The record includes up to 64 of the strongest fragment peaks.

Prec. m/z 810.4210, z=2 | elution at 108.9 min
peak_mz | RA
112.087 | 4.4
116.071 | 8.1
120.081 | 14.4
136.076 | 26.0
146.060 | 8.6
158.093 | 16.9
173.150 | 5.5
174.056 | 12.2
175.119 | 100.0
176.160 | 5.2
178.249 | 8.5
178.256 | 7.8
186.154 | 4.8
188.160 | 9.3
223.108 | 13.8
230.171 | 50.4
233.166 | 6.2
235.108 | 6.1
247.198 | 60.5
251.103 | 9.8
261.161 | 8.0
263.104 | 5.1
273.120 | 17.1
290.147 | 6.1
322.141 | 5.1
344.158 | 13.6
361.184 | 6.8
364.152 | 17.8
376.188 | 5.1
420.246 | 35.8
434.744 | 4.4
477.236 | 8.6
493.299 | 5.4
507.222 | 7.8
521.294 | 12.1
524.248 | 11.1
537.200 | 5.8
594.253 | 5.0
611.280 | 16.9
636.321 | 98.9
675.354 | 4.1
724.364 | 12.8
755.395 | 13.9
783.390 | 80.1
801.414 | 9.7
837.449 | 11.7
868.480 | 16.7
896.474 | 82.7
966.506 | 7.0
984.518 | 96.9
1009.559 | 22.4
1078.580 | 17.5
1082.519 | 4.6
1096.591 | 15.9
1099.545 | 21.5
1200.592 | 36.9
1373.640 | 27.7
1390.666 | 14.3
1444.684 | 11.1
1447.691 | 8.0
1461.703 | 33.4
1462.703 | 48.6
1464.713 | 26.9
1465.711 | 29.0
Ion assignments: 175.119 y1 +R, 290.147 y2 +D, 361.184 y3 +A, 524.248 y4 +Y, 611.280 y5 +S, 724.364 y6 +I, 837.449 y7 +L, 984.518 y8 +F, 1099.545 y9 +D, 1200.592 y10 +T, 420.246 b1 +[TMT6plex]-W[Trp->Kynurenin], 521.294 b2 +T, 636.321 b3 +D, 783.390 b4 +F, 896.474 b5 +L, 1009.559 b6 +I, 1096.591 b7 +S, 158.093 y1-NH3, 273.120 y2-NH3, 344.158 y3-NH3, 507.222 y4-NH3, 594.253 y5-NH3, 966.506 y8-H2O, 1082.519 y9-NH3, 1078.580 b7-H2O, 493.299 a2, 755.395 a4, 868.480 a5, 801.414 prec-H2O(2+), 223.108 int(SY-CO), 233.166 int(FL-CO), 235.108 int(YA), 251.103 int(SY), 261.161 int(FL), 263.104 int(DF), 322.141 int(SYA), 364.152 int(TDF), 376.188 int(DFL), 477.236 int(TDFL), 112.087 immonium R-NH3, 120.081 immonium F, 136.076 immonium Y, 230.171 cleaved tag
Peptide candidates:
- [TMT6plex]-W[Trp->Kynurenin]TDFLISYADR, probability 0.90
PTMs: a TMT 6/10/11-plex tag on the N-terminus and oxidation to kynurenine on W1 | Precursor mass error: +5.0 ppm | Matched intensity: 74% | Bond coverage: 10 of 10 | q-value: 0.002 | Protein's organism: Desulfitobacterium hafniense | Precursor neutral mass: 1618.827 Da | Residues whose order the peaks leave open: none

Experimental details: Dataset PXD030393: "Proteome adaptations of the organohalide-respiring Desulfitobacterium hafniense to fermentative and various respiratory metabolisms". Organism: Desulfitobacterium hafniense DCB-2. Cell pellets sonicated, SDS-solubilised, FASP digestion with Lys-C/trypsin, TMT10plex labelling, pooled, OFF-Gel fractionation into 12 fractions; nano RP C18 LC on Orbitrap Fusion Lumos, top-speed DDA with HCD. Sample conditions: strain: DCB-2; material: cells; extract: OFF-Gel peptide fraction; fraction: 01. Digestion was done with trypsin. Acquisition details: instrument Orbitrap Fusion Lumos, fragmentation HCD.